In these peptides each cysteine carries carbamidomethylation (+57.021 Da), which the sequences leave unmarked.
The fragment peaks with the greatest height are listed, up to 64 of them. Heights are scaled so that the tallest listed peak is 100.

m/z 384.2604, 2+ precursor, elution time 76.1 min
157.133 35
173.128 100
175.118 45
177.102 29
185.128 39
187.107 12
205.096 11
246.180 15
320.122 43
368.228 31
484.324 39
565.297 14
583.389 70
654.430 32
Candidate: IAVVPLR
Confidence: 0.80
Close rivals: IAVLVPR (0.05)
The fragments do not clearly separate these candidates.
Measured neutral mass: 766.506 Da
Fragment annotation, taking the likeliest candidate:
157.133 35 a2
173.128 100 ?
175.118 45 y1
177.102 29 ?
185.128 39 b2
187.107 12 ?
205.096 11 ?
246.180 15 ?
320.122 43 ?
368.228 31 y3-NH3
484.324 39 y4
565.297 14 ?
583.389 70 y5
654.430 32 y6

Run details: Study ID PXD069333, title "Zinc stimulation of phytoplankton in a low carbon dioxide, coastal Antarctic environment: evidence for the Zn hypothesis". Recorded for this sample: organism: marine phytoplankton community (marine metagenome); material: seawater particulate biomass on GFF filter; setting: coastal Antarctic surface ocean, shipboard incubation. Proteolytic enzyme: trypsin. Instrument | Orbitrap Fusion.